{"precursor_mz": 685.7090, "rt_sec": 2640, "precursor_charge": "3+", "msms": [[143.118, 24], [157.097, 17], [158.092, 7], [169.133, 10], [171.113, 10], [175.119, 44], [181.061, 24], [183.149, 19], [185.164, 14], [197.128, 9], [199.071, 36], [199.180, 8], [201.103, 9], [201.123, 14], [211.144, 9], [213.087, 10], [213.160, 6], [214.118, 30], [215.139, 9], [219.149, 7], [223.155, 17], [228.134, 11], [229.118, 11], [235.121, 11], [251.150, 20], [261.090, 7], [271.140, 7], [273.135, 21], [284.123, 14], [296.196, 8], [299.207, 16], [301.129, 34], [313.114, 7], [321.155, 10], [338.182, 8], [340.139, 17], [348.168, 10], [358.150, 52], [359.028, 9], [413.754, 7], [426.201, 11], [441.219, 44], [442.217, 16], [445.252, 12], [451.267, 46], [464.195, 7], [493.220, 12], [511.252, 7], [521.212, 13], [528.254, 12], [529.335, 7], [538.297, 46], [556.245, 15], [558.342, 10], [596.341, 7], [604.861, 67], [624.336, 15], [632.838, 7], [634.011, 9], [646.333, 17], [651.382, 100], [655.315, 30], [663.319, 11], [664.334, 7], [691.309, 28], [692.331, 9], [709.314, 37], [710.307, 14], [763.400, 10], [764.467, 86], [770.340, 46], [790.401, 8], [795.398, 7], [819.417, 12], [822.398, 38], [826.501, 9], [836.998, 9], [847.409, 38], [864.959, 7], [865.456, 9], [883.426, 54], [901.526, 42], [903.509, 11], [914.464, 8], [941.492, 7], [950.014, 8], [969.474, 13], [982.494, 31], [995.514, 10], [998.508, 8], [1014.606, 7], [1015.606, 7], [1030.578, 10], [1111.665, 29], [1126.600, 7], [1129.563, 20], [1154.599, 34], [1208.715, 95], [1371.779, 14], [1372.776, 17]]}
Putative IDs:
  GVGIGYHYPPIHLLSLYR - near certain
Mods: none
Formula: C99H147N25O23
Mass error: -2.4 ppm
Explained intensity: 47%
Backbone bonds with an ion: 14 of 17
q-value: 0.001
Peptide ends: one end was not made by the enzyme
Residues whose order the peaks leave open: G1-V2, G5-H7
Peak identities:
- y1, 175.119
- y2, 338.182
- y3, 451.267
- y4, 538.297
- y5, 651.382
- y6, 764.467
- y7, 901.526
- y8, 1014.606
- y9, 1111.665
- y10, 1208.715
- y10++, 604.861
- y11, 1371.779
- y14++, 864.959
- y16++, 950.014
- b2, 157.097
- b3, 214.118
- b8, 847.409
- b11, 1154.599
- b12++, 646.333
- y1-NH3, 158.092
- y2-NH3, 321.155
- a8, 819.417
- a11, 1126.600
- internal GIG, 228.134
- internal GYH, 358.150
- internal PPIH, 445.252
- internal YHY, 464.195
- internal GYHY, 521.212
- internal PPIHL, 558.342
- y14++ iso1, 865.456
- y8 iso1, 1015.606
- y11 iso1, 1372.776

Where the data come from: The enzyme used for digestion was trypsin. Instrument of acquisition: Q Exactive.